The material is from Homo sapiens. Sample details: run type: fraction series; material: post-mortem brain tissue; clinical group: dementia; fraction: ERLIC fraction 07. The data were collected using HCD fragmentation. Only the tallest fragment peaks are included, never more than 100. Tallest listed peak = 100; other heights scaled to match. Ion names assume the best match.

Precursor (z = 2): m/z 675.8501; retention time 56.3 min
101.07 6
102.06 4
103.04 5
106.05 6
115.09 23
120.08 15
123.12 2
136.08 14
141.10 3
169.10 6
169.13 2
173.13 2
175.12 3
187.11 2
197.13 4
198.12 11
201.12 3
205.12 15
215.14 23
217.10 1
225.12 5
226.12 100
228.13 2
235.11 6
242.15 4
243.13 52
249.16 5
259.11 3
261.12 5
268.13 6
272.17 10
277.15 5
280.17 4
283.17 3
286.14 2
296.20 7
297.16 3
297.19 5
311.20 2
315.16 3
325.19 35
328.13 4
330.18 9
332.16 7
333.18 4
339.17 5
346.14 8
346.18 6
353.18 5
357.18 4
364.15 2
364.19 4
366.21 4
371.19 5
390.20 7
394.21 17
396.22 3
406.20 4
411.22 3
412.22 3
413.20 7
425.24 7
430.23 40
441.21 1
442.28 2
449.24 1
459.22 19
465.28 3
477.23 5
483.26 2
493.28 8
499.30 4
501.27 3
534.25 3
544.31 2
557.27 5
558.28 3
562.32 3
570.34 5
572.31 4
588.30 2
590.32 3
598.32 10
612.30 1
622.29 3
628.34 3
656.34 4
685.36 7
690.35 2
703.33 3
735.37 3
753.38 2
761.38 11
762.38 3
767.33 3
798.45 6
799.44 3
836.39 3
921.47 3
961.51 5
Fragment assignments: y1 +S at 106.05, y2 +V at 205.12, y3 +Q at 333.18, y4 +P at 430.23, y5 +A at 501.27, y6 +P at 598.32, y7 +Y at 761.38, y9 +SI at 961.51, b2 +LE at 243.13, b3 +F at 390.20, b4 +S at 477.23, b5 +I at 590.32, b6 +Y at 753.38, b8 +PA at 921.47, y2-H2O at 187.11, y3-H2O at 315.16, y4-H2O at 412.22, y4-NH3 at 413.20, y5-H2O at 483.26, b2-H2O at 225.12, b4-H2O at 459.22, b5-H2O at 572.31, b6-H2O at 735.37, a2 at 215.14, a4 at 449.24, a5 at 562.32, internal APQ at 297.16, internal PQV at 325.19, internal YPA at 332.16, internal EFS-H2O at 346.14, internal SIY-H2O at 346.18, internal EFS at 364.15, internal SIY at 364.19, internal PAPQ at 394.21, internal APQV at 396.22, internal PAPQV at 493.28, Q immonium at 101.07, E immonium at 102.06, F immonium at 120.08, Y immonium at 136.08
Sequence: LEFSIYPAPQVS
Reliability: 99%
Also possible: -
Modifications: none
Theoretical neutral mass: 1349.6867 Da
Precursor mass error: -0.8 ppm
Explained intensity: 51%
Stretches of unproven order: L1-E2